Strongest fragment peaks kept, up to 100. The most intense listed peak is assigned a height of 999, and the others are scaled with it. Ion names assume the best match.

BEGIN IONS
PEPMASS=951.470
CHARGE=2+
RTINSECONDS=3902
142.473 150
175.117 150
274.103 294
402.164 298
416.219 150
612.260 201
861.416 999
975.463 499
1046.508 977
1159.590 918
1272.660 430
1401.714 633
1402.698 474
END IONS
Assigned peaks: 175.12 y1, 274.10 b3, 402.16 b4, 416.22 y4, 612.26 b6-H2O, 861.42 y8, 975.46 y9, 1046.51 y10, 1159.59 y11, 1272.66 y12, 1401.71 y13
Candidate: TGDQVEIIANPNSFGPSR (confidence 99%)
Modifications: none
Molecular formula: C81H128N24O29
Explained intensity: 90%
Cleavages seen: 10 of 17
Protein match: GTP diphosphokinase (relA, A0A0H2ZP47)
Residues whose order the peaks leave open: T1-D3, P11-F14, G15-S17

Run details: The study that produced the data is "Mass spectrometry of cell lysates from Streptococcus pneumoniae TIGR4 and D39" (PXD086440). Species in the dataset: Streptococcus pneumoniae TIGR4 and Streptococcus pneumoniae D39. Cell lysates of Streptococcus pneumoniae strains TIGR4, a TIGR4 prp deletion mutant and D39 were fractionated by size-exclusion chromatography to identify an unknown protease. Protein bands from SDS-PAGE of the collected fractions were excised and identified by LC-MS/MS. Conditions of this sample: strain: TIGR4; genotype: wild type; material: cell lysate; extract: size-exclusion fractions 4-5, >10 kDa, SDS-PAGE band. The protease used was trypsin. Instrument | Q Exactive HF.